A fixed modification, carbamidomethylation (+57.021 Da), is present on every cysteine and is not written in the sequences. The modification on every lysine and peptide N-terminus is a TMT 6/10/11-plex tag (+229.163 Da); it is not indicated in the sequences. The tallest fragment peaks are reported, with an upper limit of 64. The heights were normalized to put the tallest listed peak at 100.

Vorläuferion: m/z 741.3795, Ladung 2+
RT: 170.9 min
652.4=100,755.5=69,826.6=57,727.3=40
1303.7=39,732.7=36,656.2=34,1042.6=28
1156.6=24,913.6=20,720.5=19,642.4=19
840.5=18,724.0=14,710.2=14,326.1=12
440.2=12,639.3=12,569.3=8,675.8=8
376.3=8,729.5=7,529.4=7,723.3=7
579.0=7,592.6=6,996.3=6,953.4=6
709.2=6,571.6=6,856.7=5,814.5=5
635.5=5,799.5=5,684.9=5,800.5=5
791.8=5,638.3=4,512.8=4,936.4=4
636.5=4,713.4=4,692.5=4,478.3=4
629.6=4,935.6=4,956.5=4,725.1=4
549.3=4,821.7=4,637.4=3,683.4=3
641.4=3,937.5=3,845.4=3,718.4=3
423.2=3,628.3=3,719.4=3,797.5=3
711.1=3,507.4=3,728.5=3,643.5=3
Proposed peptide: GLELIASENFC, probability 99%
Modified residues: only the fixed ones
Theoretical neutral mass: 1480.7435 Da
Mass error: +0.7 ppm
Matched intensity: 62%
Bond coverage: 8 of 10
Species: Homo sapiens
Precursor neutral mass: 1480.744 Da
Residues the ladder does not order: G1-E3
Peak labels: 755.5 -> b5 | 826.6 -> b6 | 727.3 -> y6 | 1303.7 -> b10 | 732.7 -> precursor-H2O++ | 656.2 -> y5 | 1042.6 -> b8 | 1156.6 -> b9 | 913.6 -> b7 | 642.4 -> b4 | 840.5 -> y7 | 710.2 -> y6-NH3 | 326.1 -> y2 | 440.2 -> y3 | 639.3 -> y5-NH3 | 569.3 -> y4 | 529.4 -> b3 | 953.4 -> y8 | 709.2 -> y6-H2O | 638.3 -> y5-H2O | 936.4 -> y8-NH3 | 423.2 -> y3-NH3 | 711.1 -> y6-NH3 isotope | 643.5 -> b4 isotope

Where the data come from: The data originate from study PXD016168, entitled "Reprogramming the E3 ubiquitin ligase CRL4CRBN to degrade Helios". The specimen is from Homo sapiens. The sample: run type: fraction series; strain: Jurkat; material: cells; health: T-cell acute lymphoblastic leukemia cell line; time: 4 hours; tmt channels: vehicle (DMSO) x3, ALV1 1 µM, ALV2 1 µM; fraction: 6. Protease for the digest: trypsin. The instrument was Orbitrap Fusion Lumos, and the fragmentation method was CID. Fragment m/z values are accurate only to about 0.5.